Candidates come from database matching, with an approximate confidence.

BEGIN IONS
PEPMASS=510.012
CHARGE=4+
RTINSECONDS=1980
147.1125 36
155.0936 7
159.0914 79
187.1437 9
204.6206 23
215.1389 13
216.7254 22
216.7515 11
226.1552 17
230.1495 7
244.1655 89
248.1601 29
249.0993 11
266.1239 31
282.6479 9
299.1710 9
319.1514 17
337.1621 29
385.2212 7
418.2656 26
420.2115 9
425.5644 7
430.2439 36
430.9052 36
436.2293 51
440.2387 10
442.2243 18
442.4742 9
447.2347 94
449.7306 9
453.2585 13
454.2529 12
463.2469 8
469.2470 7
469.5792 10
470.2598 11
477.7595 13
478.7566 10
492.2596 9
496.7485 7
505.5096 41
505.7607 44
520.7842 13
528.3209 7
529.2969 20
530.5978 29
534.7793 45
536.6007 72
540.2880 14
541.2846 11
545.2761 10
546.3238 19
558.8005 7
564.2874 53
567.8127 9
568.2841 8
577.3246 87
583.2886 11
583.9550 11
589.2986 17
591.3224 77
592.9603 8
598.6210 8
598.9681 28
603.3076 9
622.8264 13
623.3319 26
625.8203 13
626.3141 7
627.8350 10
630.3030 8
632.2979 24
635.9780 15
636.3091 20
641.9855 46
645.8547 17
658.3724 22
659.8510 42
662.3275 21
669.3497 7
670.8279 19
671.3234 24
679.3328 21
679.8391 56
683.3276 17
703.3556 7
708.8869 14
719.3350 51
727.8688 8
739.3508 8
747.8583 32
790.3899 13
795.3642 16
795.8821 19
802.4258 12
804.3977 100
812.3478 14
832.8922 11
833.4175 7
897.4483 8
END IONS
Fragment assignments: 147.1125 y1, 159.0914 immonium W, 215.1389 a2, 226.1552 y2-H2O, 244.1655 y2, 430.2439 y3, 440.2387 b11 3+, 469.2470 b12 3+, 469.5792 b12 3+ 13C, 477.7595 b8 2+, 505.5096 prec-H2O 4+, 505.7607 prec-H2O 4+ 13C, 534.7793 b9 2+, 536.6007 b14 3+, 545.2761 y4, 591.3224 b10 2+, 598.6210 b15 3+, 598.9681 y15 3+, 632.2979 y5, 641.9855 y16 3+, 659.8510 b11 2+, 719.3350 y6, 795.8821 b14-NH3 2+, 804.3977 b14 2+
Best match: IEDRGNLRNIHSSDWPK - 0.99
Theoretical neutral mass: 2036.0188 Da | From protein: RNA transcription, translation and transport factor protein (RTRAF, Q9CQE8) | Residues: 42-58 | Precursor neutral mass: 2036.019 Da
Probable second peptide in the scan: HQAVQLPREGQEDQGLTK, 4+, precursor 509.26. Ions: 248.1601 y2, 266.1239 b2, 337.1621 b3, 418.2656 y4, 436.2293 b4, 546.3238 y5, 564.2874 b5, 790.3899 y7

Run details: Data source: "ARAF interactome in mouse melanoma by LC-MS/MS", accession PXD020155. Species sampled: Mus musculus. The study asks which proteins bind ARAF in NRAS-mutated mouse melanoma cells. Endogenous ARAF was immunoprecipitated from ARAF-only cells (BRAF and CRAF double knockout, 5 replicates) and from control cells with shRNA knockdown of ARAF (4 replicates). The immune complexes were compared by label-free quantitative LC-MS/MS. Experimental condition: strain: NRAS-mutated mouse melanoma cells; material: cultured melanoma cells; medium: HAM F-12 with 10% fetal bovine serum; extract: anti-ARAF immunoprecipitation, on-bead tryptic digest. The protein sample was treated with trypsin for digestion. Instrument: Q Exactive HF-X; fragmentation: HCD.